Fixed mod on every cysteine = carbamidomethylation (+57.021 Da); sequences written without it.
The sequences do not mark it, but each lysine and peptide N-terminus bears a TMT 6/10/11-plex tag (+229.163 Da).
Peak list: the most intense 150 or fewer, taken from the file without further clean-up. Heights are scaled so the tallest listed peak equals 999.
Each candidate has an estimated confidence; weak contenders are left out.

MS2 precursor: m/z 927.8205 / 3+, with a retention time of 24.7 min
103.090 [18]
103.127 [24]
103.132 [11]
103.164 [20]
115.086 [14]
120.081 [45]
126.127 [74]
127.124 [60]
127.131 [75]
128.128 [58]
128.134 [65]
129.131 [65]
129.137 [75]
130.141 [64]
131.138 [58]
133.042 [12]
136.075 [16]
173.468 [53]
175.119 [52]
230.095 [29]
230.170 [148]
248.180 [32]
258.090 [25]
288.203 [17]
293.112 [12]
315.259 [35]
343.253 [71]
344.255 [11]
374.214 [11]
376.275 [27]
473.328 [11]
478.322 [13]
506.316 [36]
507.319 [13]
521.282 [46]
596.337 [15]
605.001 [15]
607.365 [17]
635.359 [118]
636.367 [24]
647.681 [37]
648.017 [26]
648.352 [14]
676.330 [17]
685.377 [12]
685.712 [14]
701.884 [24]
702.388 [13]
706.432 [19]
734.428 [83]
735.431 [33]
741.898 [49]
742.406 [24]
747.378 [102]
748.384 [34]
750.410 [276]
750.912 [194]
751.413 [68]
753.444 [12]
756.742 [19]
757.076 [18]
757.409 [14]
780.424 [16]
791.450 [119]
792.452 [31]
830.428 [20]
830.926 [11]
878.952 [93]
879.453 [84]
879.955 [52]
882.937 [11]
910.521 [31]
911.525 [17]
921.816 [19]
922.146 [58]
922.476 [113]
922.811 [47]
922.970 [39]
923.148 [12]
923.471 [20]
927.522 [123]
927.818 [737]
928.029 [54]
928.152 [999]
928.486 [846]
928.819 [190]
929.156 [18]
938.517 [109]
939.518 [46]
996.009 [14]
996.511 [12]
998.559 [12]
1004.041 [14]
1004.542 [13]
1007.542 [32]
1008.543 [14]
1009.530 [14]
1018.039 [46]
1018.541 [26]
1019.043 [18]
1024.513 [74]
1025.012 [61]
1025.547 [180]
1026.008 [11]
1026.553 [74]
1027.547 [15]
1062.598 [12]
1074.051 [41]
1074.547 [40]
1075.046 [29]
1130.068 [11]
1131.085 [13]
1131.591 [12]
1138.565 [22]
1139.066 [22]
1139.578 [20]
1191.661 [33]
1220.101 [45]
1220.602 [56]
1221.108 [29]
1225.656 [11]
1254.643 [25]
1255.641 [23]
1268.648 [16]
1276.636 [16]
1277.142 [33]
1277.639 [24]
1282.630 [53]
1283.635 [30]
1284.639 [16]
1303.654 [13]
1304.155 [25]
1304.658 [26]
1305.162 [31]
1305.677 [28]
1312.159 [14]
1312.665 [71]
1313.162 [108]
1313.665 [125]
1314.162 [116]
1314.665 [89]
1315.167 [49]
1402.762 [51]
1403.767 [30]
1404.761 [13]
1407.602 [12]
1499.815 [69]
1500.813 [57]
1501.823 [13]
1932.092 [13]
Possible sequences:
#1 LYEVGFSPCPPNSKPEFQAR (confident)
Modifications: only the fixed ones
Elemental formula: C121[13C]8H195N29[15N]2O35S
Precursor error: +1.3 ppm
Bond coverage: 16 of 19
Protein: Glycylpeptide N-tetradecanoyltransferase (CTHT_0018070, G0S2Q3)
Protein's organism: Chaetomium thermophilum
Residues whose order the peaks leave open: P11-N12, S13-K14, P15-E16
Annotation: 175.119 y1; 374.214 y3; 521.282 y4; 747.378 y6; 1191.661 y8; 596.337 y8^2; 1402.762 y10; 701.884 y10^2; 1499.815 y11; 750.410 y11^2; 830.428 y12^2; 878.952 y13^2; 922.476 y14^2; 996.009 y15^2; 1024.513 y16^2; 1074.051 y17^2; 1138.565 y18^2; 1220.101 y19^2; 343.253 b1; 506.316 b2; 635.359 b3; 734.428 b4; 791.450 b5; 938.517 b6; 1025.547 b7; 1282.630 b9; 1018.039 b14^2; 1131.085 b16^2; 1268.648 b18^2; 741.898 y11-NH3^2; 1007.542 b7-H2O; 1009.530 b14-NH3^2; 315.259 a1; 478.322 a2; 607.365 a3; 706.432 a4; 910.521 a6; 1254.643 a9; 921.816 precursor-H2O^3; 922.146 precursor-NH3^3; 927.818 precursor^3; 230.095 int(PC-CO); 258.090 int(PC); 293.112 int(YE); 753.444 int(PPNSK); 120.081 imm F; 133.042 imm C(cam); 136.075 imm Y; 230.170 tag ion; 126.127 reporter; 127.124 reporter; 127.131 reporter; 128.128 reporter; 128.134 reporter; 129.131 reporter; 129.137 reporter; 130.141 reporter; 131.138 reporter; 344.255 b1+i; 507.319 b2+i; 636.367 b3+i; 702.388 y10^2+i; 735.431 b4+i; 742.406 y11-NH3^2+i; 748.384 y6+i; 750.912 y11^2+i; 751.413 y11^2+2i; 792.452 b5+i; 830.926 y12^2+i; 879.453 y13^2+i; 879.955 y13^2+2i; 911.525 a6+i; 922.970 y14^2+i; 923.471 y14^2+2i; 928.152 precursor^3+i; 928.486 precursor^3+2i; 928.819 precursor^3+3i; 939.518 b6+i; 996.511 y15^2+i; 1008.543 b7-H2O+i; 1018.541 b14^2+i; 1019.043 b14^2+2i; 1025.012 y16^2+i; 1026.553 b7+i; 1074.547 y17^2+i; 1075.046 y17^2+2i; 1131.591 b16^2+i; 1139.066 y18^2+i; 1220.602 y19^2+i; 1221.108 y19^2+2i; 1255.641 a9+i; 1283.635 b9+i; 1284.639 b9+2i; 1403.767 y10+i; 1404.761 y10+2i; 1500.813 y11+i; 1501.823 y11+2i

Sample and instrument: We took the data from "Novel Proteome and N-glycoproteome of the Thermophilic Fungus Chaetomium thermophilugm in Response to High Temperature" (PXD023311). Organism: Thermochaetoides thermophila. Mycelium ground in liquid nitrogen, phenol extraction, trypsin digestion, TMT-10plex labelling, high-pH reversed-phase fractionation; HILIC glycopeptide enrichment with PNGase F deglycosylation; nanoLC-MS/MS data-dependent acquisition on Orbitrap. Sample details: strain: CGMCC 3.17990; material: mycelium; medium: CCM medium; time: 3 days growth; temperature: 30, 50 and 55 °C mixed in one TMT set; fraction: 15. The protein sample was treated with trypsin for digestion. The peptide ions were fragmented by HCD; the mass spectrometer was Q Exactive Plus.